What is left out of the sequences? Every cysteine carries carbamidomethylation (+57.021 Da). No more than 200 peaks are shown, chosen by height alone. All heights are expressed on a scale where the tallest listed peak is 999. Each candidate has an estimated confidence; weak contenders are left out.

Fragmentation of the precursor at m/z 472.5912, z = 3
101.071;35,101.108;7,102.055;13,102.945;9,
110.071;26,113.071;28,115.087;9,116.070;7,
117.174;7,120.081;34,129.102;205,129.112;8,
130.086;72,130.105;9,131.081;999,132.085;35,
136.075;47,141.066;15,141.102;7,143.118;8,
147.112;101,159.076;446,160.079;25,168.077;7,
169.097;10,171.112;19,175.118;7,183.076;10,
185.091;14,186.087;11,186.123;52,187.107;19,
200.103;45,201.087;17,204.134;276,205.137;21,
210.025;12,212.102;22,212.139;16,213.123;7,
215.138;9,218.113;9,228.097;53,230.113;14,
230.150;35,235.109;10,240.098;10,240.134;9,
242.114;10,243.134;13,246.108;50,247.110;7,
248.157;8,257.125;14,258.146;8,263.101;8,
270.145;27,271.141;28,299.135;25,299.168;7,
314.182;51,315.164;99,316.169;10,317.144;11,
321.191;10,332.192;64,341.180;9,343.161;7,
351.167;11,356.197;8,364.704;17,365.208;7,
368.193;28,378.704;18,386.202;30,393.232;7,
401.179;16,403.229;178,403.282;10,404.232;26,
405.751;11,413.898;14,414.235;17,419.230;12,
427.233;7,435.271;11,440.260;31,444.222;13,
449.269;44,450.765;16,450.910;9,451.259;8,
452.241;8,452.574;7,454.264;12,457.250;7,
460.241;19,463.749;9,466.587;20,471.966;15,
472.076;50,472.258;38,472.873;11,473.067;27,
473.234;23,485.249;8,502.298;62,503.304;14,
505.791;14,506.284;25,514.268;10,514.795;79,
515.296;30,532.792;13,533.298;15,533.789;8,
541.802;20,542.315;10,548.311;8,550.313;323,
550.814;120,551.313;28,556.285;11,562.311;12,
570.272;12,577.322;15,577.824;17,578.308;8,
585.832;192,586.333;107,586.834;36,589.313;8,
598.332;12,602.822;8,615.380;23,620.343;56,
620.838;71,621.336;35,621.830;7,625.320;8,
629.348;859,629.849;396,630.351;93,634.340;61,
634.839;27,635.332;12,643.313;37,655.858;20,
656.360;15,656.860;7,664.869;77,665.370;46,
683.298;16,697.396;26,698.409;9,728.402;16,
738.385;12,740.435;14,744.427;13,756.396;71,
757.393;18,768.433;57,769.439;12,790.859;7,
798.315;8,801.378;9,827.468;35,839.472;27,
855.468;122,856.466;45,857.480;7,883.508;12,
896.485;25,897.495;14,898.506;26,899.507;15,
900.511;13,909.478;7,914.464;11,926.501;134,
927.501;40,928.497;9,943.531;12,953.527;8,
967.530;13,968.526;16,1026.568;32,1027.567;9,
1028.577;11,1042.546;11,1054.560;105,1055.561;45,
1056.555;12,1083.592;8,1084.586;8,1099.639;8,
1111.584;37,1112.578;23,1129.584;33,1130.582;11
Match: SASAAQRELVAQGK (confidence 99%)
Modified residues: none
Formula: C58H102N20O21
Theoretical neutral mass: 1414.7528 Da
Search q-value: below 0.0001
Measured neutral mass: 1414.752 Da
Order not fixed by the main ion series: none
Peaks accounted for:
y1 147.112
y2 204.134
y3 332.192
y4 403.229
y5 502.298
y6 615.380
y7 744.427
y8^2 450.765
y9 1028.577
y9^2 514.795
y10^2 550.313
y11^2 585.832
y12^2 629.348
y13^2 664.869
b2 159.076
b3 246.108
b4 317.144
b8 801.378
b9 914.464
b13^2 635.332
y1-H2O 129.102
y1-NH3 130.086
y2-H2O 186.123
y2-NH3 187.107
y3-H2O 314.182
y3-NH3 315.164
y4-NH3 386.202
y9-H2O^2 505.791
y9-NH3^2 506.284
y10-NH3^2 541.802
y11-NH3^2 577.322
y12-H2O^2 620.343
y12-NH3^2 620.838
y13-H2O^2 655.858
b2-H2O 141.066
b3-H2O 228.097
b4-H2O 299.135
a2 131.081
a3 218.113
precursor-H2O^3 466.587
VA-CO internal 143.118
VA internal 171.112
QG internal 186.087
AQ internal 200.103
ASA-H2O internal 212.102
EL-CO internal 215.138
ASA internal 230.113
EL internal 243.134
AQG internal 257.125
AAQ internal 271.141
AQRE internal 485.249
Q immonium 101.071
K immonium 101.108
E immonium 102.055
R immonium 129.112
y1-H2O M+1 130.105
a2 M+1 132.085
b2 M+1 160.079
y2 M+1 205.137
b3 M+1 247.110
y3-NH3 M+1 316.169
y4 M+1 404.232
y5 M+1 503.304
y9^2 M+1 515.296
y10^2 M+1 550.814
y10^2 M+2 551.313
y11-NH3^2 M+1 577.824
y11^2 M+1 586.333
y11^2 M+2 586.834
y12-NH3^2 M+1 621.336
y12^2 M+1 629.849
y12^2 M+2 630.351
y13-H2O^2 M+1 656.360
y13-H2O^2 M+2 656.860
y13^2 M+1 665.370

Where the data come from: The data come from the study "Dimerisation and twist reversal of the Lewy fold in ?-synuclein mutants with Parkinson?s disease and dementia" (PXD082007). Origin (species): Homo sapiens. The protease here was trypsin. Ion dissociation was performed by HCD.